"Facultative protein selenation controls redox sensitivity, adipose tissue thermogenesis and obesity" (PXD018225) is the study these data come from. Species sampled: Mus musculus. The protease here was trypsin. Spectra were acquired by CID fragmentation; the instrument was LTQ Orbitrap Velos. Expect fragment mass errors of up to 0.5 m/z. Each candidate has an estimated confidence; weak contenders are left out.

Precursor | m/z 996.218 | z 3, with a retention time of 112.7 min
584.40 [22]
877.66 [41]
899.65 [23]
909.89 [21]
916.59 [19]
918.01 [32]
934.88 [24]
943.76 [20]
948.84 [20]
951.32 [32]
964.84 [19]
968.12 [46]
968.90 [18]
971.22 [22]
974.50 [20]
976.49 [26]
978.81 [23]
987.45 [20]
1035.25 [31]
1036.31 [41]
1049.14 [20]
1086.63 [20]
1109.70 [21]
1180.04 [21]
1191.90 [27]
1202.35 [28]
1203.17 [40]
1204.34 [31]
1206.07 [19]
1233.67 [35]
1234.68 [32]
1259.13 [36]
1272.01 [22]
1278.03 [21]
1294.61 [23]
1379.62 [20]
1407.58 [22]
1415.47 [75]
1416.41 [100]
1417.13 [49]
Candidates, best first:
1. (tmt)-GLALGQFAVFYK(tmt)GEEC(nem)LGSGK(tmt) [firm, 99%]
Monoisotopic mass: 2985.6243 Da | Intensity explained: 36% | Backbone bonds with an ion: 10 of 20 | Protein match: Mitochondrial tRNA-specific 2-thiouridylase 1 (Trmu, Q9DAT5) | Species: Mus musculus | Stretches of unproven order: G1-L2, G5-Q6, F10-E15, C16-L17, G18-S19, G20-K21
Marked peaks: 951.32 = y12++ | 1036.31 = y14++ | 1109.70 = y15++ | 1202.35 = y17++ | 1259.13 = y18++ | 1294.61 = y19++ | 584.40 = b4 | 916.59 = b7 | 987.45 = b8 | 1086.63 = b9 | 1035.25 = b15++ | 1206.07 = b17++ | 1278.03 = b19++ | 899.65 = b7-NH3 | 877.66 = y11++ or b12++ | 1233.67 = y9 or b10